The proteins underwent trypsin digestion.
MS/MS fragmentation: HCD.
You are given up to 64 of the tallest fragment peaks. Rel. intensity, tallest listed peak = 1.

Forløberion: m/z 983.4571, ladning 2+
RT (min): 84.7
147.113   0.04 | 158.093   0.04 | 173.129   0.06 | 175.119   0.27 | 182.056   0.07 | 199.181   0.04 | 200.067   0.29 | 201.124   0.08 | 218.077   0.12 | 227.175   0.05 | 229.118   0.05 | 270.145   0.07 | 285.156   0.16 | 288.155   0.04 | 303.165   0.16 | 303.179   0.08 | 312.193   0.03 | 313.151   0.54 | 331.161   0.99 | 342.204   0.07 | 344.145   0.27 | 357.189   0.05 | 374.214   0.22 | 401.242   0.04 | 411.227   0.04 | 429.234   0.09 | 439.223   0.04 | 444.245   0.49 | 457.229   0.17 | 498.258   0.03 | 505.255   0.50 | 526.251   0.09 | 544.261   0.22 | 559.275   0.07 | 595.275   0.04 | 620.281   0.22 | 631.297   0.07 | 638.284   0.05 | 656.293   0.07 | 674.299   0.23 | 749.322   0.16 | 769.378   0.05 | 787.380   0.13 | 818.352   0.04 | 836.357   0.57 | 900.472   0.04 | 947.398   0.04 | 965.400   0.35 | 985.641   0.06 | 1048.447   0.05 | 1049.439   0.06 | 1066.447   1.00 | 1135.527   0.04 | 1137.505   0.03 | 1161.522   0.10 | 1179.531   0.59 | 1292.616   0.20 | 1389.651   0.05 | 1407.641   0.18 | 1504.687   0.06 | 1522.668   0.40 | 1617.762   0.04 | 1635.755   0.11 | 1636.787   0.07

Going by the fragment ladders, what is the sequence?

From precursor m/z 983.4571 and charge 2+, the neutral mass comes to 1964.900 Da.

y ladder, starting at 19.018 for water plus a proton, read from the C-terminus:
y1 175.119: +156.101 = R
y2 303.179: +128.060 = Q
y3 374.214: +71.035 = A
y4 505.255: +131.041 = M
y5 620.281: +115.026 = D
y6 749.322: +129.041 = E
y7 836.357: +87.035 = S
y8 965.400: +129.043 = E
y9 1066.447: +101.047 = T
y10 1179.531: +113.084 = L/I
y11 1292.616: +113.085 = L/I
y12 1407.641: +115.025 = D
y13 1522.668: +115.027 = D
y14 1635.755: +113.087 = L/I
Gap from the last y ion to MH+: 330.15 = an unassigned stretch

b series (read from the N-terminus; start 1.007, a proton):
b2 218.077: +217.070 = tentatively C(+57.02) + G, order unknown
b3 331.161: +113.084 = L/I
b4 444.245: +113.084 = L/I
b5 559.275: +115.030 = D
b6 674.299: +115.024 = D
b7 787.380: +113.081 = L/I
b8 900.472: +113.092 = L/I

From these steps alone: [gap 217.070]LLDDLLTESEDMAQR. Leu and Ile weigh the same, so both are written L.

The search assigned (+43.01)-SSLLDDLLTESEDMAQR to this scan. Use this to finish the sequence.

(+43.01)-SS accounts for the 217.070 gap (calc. 217.070).
Total: 1964.900 Da calculated, 1964.900 Da from the precursor.

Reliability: 0.99
Annotation: 1066.447 y9; 331.161 b3; 1179.531 y10; 836.357 y7; 313.151 b3-H2O; 505.255 y4; 444.245 b4; 1522.668 y13; 965.400 y8; 200.067 b2-H2O; 344.145 int. LDD; 175.119 y1; 674.299 b6; 374.214 y3; 620.281 y5; 1292.616 y11; 1407.641 y12; 457.229 int. LLDD; 303.165 a3; 749.322 y6; 787.380 b7; 218.077 b2; 1635.755 y14; 1161.522 y10-H2O; 429.234 int. SLLD; 303.179 y2; 201.124 int. SL; 656.293 b6-H2O; 559.275 b5; 342.204 int. LLD; 173.129 int. SL-CO; 227.175 int. LL; 769.378 b7-H2O; 229.118 int. LD; 357.189 y3-NH3; 818.352 y7-H2O; 158.093 y1-NH3; 900.472 b8; 199.181 int. LL-CO